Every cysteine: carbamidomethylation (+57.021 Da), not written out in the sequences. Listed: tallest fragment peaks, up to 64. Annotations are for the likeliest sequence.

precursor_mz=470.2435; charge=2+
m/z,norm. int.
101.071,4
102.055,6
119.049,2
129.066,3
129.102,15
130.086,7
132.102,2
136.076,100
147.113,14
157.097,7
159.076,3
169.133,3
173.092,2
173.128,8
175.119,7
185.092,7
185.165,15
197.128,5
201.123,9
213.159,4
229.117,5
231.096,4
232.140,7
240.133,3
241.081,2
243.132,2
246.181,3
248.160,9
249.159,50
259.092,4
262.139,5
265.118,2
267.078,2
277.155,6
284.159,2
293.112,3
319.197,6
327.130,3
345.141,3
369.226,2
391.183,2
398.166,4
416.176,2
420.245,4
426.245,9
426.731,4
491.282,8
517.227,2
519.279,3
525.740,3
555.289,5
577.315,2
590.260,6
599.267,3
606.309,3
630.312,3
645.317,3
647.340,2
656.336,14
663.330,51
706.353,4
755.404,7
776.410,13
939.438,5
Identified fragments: 136.076 is immonium Y, 663.330 is y7, 249.159 is a2, 129.102 is y1-H2O, 147.113 is y1, 776.410 is y8, 248.160 is y2, 491.282 is y5, 130.086 is y1-NH3, 277.155 is b2, 319.197 is y3, 420.245 is y4, 645.317 is y7-H2O, 606.309 is y6, 345.141 is internal-GDAT, 173.092 is internal-AT
Best candidate: YLGDATATK
Match confidence: 99%
Close rivals: none close
Modifications: none | Elemental formula: C41H66N10O15 | Precursor error: +1.6 ppm | Matched intensity: 58% | Bond coverage: 8 of 8 | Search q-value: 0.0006 | Order not fixed by the main ion series: none

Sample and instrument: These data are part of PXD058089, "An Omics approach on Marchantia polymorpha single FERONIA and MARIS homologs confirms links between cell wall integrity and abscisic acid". The sample was prepared from Marchantia polymorpha. The sample: run type: fraction series; material: thallus with rhizoids; pooled conditions: Tak-1, Tak-2, Mpfer-1, Mpmri-1; extract: strong cation exchange fractionation; fraction: SCX fraction 5. The peptides come from proteins digested with trypsin. Spectra were acquired by HCD fragmentation; the instrument was Q Exactive Plus.